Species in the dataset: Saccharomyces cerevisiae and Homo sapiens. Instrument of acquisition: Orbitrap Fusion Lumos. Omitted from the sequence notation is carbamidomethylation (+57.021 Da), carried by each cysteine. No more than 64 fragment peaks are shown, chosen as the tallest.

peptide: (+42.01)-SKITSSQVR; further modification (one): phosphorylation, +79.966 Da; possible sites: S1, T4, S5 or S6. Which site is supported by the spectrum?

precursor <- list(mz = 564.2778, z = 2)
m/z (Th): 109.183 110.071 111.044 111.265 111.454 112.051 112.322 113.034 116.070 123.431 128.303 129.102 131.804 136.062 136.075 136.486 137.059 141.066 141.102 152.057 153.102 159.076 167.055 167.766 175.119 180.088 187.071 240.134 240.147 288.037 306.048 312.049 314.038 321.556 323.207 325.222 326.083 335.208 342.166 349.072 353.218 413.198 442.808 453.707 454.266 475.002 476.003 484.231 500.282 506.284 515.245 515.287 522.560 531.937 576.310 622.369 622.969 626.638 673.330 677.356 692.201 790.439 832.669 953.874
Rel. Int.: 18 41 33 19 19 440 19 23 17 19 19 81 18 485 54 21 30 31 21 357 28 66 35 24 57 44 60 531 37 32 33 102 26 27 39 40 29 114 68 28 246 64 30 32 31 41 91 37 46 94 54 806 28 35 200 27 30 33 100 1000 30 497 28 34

Localization to S1 is in line with y6 at 677.356 and y7 at 790.439; localization to T4 is not. S1, not S5, is consistent with y5 at 576.310, y6 at 677.356 and y7 at 790.439. A modification at S1 accounts for y5 at 576.310, y6 at 677.356 and y7 at 790.439, whereas one at S6 does not. The modification sits at S1, so the peptide is (+42.01)-S(+79.97)KITSSQVR.

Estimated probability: 99%
What each peak is:
mz,ion
175.119,y1
576.310,y5
677.356,y6
790.439,y7
240.134,b2-H3PO4
353.218,b3-H3PO4
454.266,b4-H3PO4
515.287,parent-H3PO4^2